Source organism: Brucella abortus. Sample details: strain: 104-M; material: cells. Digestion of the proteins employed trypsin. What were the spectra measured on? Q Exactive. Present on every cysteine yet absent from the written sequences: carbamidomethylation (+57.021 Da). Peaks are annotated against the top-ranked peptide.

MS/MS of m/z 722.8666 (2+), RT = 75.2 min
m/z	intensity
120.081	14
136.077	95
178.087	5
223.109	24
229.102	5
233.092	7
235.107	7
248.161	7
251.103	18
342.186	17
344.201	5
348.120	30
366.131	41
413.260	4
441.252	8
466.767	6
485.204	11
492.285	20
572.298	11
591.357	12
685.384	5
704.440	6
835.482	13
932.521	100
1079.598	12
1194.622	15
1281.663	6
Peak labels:
120.08: Imm-F
136.08: Imm-Y
223.11: a2
229.10: internal PM
233.09: b2-H2O
248.16: y2
251.10: b2
342.19: internal PML
344.20: internal MLV
348.12: b3-H2O
366.13: b3
441.25: internal PMLV
466.77: y8++
492.29: y4
572.30: internal PMLVM
591.36: y5
685.38: internal PMLVML
704.44: y6
835.48: y7
932.52: y8
1079.60: y9
1194.62: y10
1281.66: y11
Candidate: YSDFPMLVMLTK
ID confidence: confident, 99%
PTMs: none
Error: +3.1 ppm
Share of listed intensity explained: 95%
Backbone bonds with an ion: 9 of 11
Protein's organism: Brucella abortus
Residues whose order the peaks leave open: M9-L10, T11-K12